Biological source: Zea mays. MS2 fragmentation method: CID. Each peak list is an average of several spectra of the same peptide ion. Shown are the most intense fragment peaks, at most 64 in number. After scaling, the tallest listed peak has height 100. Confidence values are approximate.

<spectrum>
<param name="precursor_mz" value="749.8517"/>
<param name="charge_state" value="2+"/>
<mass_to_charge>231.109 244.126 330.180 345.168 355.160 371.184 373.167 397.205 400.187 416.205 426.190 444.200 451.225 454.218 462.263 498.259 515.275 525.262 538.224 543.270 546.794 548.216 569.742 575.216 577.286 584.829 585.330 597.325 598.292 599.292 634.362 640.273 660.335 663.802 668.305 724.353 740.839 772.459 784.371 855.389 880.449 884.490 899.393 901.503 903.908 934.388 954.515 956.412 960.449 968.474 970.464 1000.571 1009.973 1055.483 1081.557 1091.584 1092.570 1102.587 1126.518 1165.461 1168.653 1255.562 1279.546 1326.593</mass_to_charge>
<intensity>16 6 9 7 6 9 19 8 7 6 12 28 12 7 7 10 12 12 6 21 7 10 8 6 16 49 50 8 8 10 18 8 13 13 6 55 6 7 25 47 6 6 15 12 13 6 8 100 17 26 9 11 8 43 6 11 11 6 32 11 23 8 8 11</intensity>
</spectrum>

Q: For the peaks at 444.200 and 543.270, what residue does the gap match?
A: Gap: 99.070 | Match: valine (V) | Residue mass: 99.068

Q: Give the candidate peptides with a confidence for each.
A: TAAEAVGDWFFER
Conf.: near certain

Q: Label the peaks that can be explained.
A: y3 451.225, y4 598.292, y5 784.371, y6 899.393, y7 956.412, y8 1055.483, y9 1126.518, y10 1255.562, y11 1326.593, y11 2+ 663.802, b3 244.126, b4 373.167, b5 444.200, b6 543.270, b4-H2O 355.160, b5-H2O 426.190, b6-H2O 525.262, a4 345.168, a5 416.205, a6 515.275, parent-H2O 2+ 740.839, internal-AEAV 371.184

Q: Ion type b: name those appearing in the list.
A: b3, b4, b5 and b6.

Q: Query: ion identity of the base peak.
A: The identity of the m/z 956.412 peak is y7: the last 7 residues (GDWFFER), charge 1+.

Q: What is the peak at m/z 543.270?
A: The annotation at m/z 543.270 is b6, which stands for the first 6 residues (TAAEAV), charge 1+.